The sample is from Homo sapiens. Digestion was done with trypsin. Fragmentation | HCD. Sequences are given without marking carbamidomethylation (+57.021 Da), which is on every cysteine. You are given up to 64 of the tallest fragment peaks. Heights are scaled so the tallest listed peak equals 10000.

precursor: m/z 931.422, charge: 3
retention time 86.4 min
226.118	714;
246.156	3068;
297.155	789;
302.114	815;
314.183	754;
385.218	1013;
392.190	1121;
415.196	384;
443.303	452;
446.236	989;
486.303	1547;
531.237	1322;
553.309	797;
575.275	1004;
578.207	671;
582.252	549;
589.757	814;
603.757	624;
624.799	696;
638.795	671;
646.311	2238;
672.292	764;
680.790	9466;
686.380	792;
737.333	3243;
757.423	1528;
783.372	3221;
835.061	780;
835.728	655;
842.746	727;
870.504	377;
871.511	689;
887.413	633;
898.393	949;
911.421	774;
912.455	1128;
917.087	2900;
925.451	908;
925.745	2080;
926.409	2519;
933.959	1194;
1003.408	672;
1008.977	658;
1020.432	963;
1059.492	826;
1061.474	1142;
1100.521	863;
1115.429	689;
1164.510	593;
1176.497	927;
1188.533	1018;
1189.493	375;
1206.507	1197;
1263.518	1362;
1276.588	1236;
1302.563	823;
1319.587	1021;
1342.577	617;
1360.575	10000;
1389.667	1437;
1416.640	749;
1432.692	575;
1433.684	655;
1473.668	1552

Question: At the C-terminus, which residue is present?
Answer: It is arginine (R).

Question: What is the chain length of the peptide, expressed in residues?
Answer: 23 residues.

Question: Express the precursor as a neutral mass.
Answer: The neutral mass is 2791.244 Da, from (m/z − 1.00728) × 3.

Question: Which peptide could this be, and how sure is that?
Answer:
1. [Carbamyl]-MDKEETKDWILPSDYDHAEAEAR, very strong, 99%

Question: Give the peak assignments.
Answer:
mz,ion
246.156,y2
446.236,y4
575.275,y5
646.311,y6
783.372,y7
392.190,y7^2
898.393,y8
1061.474,y9
531.237,y9^2
1176.497,y10
1263.518,y11
1360.575,y12
680.790,y12^2
1473.668,y13
737.333,y13^2
835.061,y21^3
1020.432,b8
1206.507,b9
603.757,b9^2
1319.587,b10
1432.692,b11
1342.577,y12-H2O
1003.408,b8-NH3
1189.493,b9-NH3
1302.563,b10-NH3
925.745,prec-NH3^3
302.114,int. DW
415.196,int. DWI
578.207,int. PSDYD
1433.684,b11 isotope